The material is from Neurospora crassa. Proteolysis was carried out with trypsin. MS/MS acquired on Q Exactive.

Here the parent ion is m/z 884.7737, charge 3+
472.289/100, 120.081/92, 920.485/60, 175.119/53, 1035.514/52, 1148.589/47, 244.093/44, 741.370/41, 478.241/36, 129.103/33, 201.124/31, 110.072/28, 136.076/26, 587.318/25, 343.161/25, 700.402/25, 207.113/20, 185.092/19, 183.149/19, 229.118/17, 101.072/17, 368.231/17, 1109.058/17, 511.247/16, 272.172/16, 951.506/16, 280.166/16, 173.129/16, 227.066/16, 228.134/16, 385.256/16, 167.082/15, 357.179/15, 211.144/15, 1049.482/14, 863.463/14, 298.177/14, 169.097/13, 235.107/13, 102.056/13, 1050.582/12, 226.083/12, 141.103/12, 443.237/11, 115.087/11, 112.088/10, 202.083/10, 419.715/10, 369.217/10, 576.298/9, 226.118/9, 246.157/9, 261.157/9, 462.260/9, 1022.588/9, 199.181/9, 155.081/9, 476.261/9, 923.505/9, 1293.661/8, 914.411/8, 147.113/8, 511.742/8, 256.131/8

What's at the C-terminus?
It is arginine (R).

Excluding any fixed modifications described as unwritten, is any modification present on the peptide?
Yes, record phosphorylation on S7.

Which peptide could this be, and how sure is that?
FSSRPPS[+79.9663]PLVQDILDGYLDSPIR 98%

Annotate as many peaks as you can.
101.072: imm. Q
112.088: imm. R-NH3
120.081: imm. F
136.076: imm. Y
167.082: SP-H2O internal
175.119: y1
183.149: PL-CO internal
185.092: SP internal
201.124: DI-CO internal
207.113: a2
211.144: PL internal
228.134: y4-NH3++
229.118: DI internal
235.107: b2
244.093: QD internal
280.166: SPI-H2O internal
298.177: SPI internal
343.161: VQD internal
357.179: QDI internal
368.231: y3-NH3
385.256: y3
419.715: b8-H3PO4++
472.289: y4
476.261: b9-H3PO4++
478.241: b4
587.318: y5
700.402: y6
741.370: b7-H3PO4
863.463: y7
920.485: y8
951.506: b9-H3PO4
1035.514: y9
1049.482: b9
1050.582: b10-H3PO4
1148.589: y10
1293.661: b12-H3PO4

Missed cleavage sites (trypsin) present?
No, none.

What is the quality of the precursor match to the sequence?
The theoretical m/z is 884.7738, which gives an error of -0.1 ppm.

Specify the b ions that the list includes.
b2, b4 and b9.